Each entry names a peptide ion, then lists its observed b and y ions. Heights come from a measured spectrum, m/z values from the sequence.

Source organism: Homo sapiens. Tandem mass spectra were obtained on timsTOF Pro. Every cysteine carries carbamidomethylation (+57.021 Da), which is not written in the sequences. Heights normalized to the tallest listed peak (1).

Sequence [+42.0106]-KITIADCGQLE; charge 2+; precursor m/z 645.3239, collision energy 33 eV
261.145 | 1.00 y2
385.245 | 0.31 b3
498.329 | 0.46 b4
569.366 | 0.44 b5
684.393 | 0.16 b6
844.423 | 0.15 b7
901.445 | 0.14 b8
905.403 | 0.27 y8
1029.503 | 0.41 b9
1142.587 | 0.36 b10

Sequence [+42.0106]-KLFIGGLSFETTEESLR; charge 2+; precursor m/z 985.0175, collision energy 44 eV
284.197 | 0.57 b2
375.235 | 0.54 y3
431.265 | 1.00 b3
504.278 | 0.54 y4
544.349 | 0.87 b4
601.371 | 0.45 b5
658.392 | 0.50 b6
734.368 | 0.35 y6
771.476 | 0.29 b7
835.416 | 0.48 y7
858.508 | 0.17 b8
964.458 | 0.55 y8
1005.577 | 0.29 b9
1111.527 | 0.08 y9
1134.619 | 0.57 b10
1198.559 | 0.72 y10
1368.664 | 0.27 y12
1425.686 | 0.58 y13
1538.770 | 0.31 y14
1681.832 | 0.33 b15

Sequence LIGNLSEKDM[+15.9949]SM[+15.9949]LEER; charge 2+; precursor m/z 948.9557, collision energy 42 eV
398.240 | 0.34 b4
433.204 | 0.37 y3
511.324 | 0.79 b5
546.288 | 0.34 y4
727.398 | 0.34 b7
780.356 | 0.69 y6
927.391 | 0.22 y7
970.520 | 1.00 b9
1042.418 | 0.56 y8
1170.513 | 0.74 y9